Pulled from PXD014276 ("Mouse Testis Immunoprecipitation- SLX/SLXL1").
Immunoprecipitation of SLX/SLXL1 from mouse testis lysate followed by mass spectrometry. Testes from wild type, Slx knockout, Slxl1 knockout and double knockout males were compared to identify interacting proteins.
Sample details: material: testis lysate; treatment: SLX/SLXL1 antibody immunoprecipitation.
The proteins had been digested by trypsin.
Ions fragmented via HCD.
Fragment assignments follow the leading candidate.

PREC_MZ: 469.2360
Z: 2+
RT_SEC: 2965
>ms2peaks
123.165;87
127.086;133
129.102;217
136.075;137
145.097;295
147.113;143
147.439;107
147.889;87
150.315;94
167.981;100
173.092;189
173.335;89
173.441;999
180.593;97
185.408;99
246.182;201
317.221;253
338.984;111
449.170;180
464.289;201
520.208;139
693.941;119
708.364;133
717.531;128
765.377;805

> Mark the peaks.
m/z 147.11: y1
m/z 246.18: y2
m/z 317.22: y3
m/z 464.29: y4
m/z 708.36: y6
m/z 765.38: y7
m/z 173.09: b2
m/z 129.10: y1-H2O
m/z 145.10: a2
m/z 449.17: internal GDEF

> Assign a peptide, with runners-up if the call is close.
ATGDEFAVK
Confidence: 99%

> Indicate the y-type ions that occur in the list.
y1, y2, y3, y4, y6 and y7.

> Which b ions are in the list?
b2.